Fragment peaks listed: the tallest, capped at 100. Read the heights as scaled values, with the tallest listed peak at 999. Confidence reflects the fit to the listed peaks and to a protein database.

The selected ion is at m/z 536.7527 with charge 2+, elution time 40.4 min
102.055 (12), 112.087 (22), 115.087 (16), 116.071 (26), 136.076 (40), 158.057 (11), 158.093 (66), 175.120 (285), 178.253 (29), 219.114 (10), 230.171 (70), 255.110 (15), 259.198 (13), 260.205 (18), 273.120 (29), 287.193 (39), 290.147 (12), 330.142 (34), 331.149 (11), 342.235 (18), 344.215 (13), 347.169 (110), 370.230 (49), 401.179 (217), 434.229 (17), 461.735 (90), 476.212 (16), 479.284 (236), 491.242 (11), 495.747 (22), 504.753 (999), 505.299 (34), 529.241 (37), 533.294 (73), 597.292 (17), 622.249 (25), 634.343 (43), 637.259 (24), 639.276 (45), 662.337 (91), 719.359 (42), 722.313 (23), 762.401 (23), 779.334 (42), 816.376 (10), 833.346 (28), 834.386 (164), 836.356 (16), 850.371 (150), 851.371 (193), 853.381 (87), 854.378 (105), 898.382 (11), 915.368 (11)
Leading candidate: (tmt)-GM(ox)YEGDR - near certain
Modifications: a TMT 6/10/11-plex tag on the N-terminus and oxidation on M2
Chemical formula: C41[13C]4H70N11[15N]O16S
Backbone bonds with an ion: 6 of 6
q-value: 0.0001
Protein match: UvrABC system protein B (uvrB, B8FYX8)
Residues: 347-353
Precursor neutral mass: 1071.491 Da
Annotation:
102.055  imm(E)
112.087  imm(R-NH3)
136.076  imm(Y)
158.093  y1-NH3
175.120  y1
230.171  cleaved tag
259.198  a1
273.120  y2-NH3
287.193  b1
290.147  y2
330.142  y3-NH3
347.169  y3
370.230  b2-CH4SO
434.229  b2
476.212  y4
504.753  precursor-CH4SO 2+
533.294  b3-CH4SO
597.292  b3
622.249  y5-NH3
639.276  y5
662.337  b4-CH4SO
719.359  b5-CH4SO
722.313  y6-CH4SO
834.386  b6-CH4SO
898.382  b6

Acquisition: This one is from Desulfitobacterium hafniense DCB-2. Experimental condition: strain: DCB-2; material: cells; extract: OFF-Gel peptide fraction; fraction: 01. The enzyme used for digestion was trypsin. Fragmentation: HCD; instrument: Orbitrap Fusion Lumos.